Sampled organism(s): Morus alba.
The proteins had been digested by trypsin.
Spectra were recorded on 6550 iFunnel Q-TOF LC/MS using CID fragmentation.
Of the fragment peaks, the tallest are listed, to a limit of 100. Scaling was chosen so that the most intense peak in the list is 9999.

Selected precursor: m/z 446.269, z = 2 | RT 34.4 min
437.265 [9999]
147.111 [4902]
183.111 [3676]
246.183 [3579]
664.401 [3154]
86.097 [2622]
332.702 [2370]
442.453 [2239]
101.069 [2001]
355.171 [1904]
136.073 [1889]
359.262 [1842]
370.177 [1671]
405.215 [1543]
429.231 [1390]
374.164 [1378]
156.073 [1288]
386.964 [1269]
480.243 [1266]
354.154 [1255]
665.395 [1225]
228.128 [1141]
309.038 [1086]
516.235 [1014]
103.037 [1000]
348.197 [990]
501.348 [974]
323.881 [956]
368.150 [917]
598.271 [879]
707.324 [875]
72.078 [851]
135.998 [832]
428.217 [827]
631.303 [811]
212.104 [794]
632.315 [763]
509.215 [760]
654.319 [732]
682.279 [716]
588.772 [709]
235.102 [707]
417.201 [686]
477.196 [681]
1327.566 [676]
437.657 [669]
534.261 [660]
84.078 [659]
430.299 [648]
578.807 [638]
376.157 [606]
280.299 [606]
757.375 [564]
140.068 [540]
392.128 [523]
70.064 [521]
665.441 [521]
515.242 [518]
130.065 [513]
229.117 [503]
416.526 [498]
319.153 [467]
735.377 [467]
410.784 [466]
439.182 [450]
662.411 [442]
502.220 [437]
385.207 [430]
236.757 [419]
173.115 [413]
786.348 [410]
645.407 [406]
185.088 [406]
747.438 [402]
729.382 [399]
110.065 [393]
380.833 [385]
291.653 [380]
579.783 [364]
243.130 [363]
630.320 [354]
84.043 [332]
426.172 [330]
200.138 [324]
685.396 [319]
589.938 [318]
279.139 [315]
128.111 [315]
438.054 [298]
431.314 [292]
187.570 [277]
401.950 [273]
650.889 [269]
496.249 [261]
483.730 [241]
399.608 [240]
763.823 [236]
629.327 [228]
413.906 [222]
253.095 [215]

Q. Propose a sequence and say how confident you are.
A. QVYAAIVK
Probability: 0.95
Not ruled out: nothing close

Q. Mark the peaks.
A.
m/z 147.111: y1
m/z 246.183: y2
m/z 359.262: y3
m/z 430.299: y4
m/z 664.401: y6
m/z 332.702: y6++
m/z 228.128: b2
m/z 374.164: b3-NH3
m/z 516.235: b5-NH3
m/z 629.327: b6-NH3
m/z 101.069: a1
m/z 200.138: a2
m/z 437.265: p-H2O++
m/z 72.078: immonium V
m/z 84.043: immonium Q-NH3
m/z 86.097: immonium L/I
m/z 136.073: immonium Y

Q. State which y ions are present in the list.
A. y1, y2, y3, y4 and y6.

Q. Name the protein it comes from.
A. Uricase (L484_012597, W9QVV0, Morus notabilis), residues 99 to 106.

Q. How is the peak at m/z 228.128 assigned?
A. The peak at m/z 228.128 belongs to b2, i.e. the first 2 residues (QV), charge 1+.

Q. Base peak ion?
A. m/z 437.265 corresponds to p-H2O++, i.e. the whole peptide after loss of water.